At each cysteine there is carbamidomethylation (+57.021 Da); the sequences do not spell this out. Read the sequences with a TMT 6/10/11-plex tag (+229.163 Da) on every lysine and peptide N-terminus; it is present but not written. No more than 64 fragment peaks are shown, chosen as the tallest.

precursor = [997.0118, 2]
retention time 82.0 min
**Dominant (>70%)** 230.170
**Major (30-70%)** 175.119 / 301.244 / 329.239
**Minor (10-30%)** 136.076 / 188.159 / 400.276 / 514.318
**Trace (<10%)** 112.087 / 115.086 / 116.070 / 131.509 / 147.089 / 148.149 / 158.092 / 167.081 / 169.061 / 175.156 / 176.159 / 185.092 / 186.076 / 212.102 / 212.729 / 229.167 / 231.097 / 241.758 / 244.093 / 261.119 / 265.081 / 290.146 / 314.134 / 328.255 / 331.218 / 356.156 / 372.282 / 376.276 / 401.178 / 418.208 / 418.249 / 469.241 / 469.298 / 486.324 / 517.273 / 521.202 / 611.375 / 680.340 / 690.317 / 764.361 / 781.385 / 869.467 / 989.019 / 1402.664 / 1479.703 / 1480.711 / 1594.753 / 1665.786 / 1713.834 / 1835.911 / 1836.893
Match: VANPSGNLTETYVQDR (confidence 0.99)
Modified residues: only the fixed ones
Chemical formula: C82[13C]4H138N23[15N]O30
Calculated monoisotopic mass: 1992.0115 Da
Error: -1.2 ppm
Matched intensity: 77%
Protein match: Filamin-A (FLNA, P21333)
Residues: 1297-1312
Protein's organism: Homo sapiens
Measured neutral mass: 1992.009 Da
Ion assignments:
m/z 112.087: immonium R-NH3
m/z 136.076: immonium Y
m/z 158.092: y1-NH3
m/z 167.081: internal PS-H2O
m/z 175.119: y1
m/z 185.092: internal PS
m/z 212.102: internal NP
m/z 230.170: tag ion
m/z 231.097: internal TE
m/z 244.093: internal QD
m/z 290.146: y2
m/z 301.244: a1
m/z 329.239: b1
m/z 356.156: internal NPSG
m/z 372.282: a2
m/z 400.276: b2
m/z 401.178: y3-NH3
m/z 418.208: y3
m/z 469.241: internal PSGNL
m/z 486.324: a3
m/z 514.318: b3
m/z 517.273: y4
m/z 611.375: b4
m/z 680.340: y5
m/z 764.361: y6-NH3
m/z 781.385: y6
m/z 869.467: b7
m/z 1479.703: y13
m/z 1480.711: y13 isotope

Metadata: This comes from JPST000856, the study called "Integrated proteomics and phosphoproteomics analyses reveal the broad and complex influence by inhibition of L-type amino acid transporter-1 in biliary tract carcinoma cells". Derived from Homo sapiens. Recorded for this sample: strain: KKU-213; material: biliary tract cancer cells; extract: whole proteome. The sample was digested using trypsin. Instrument = Q Exactive.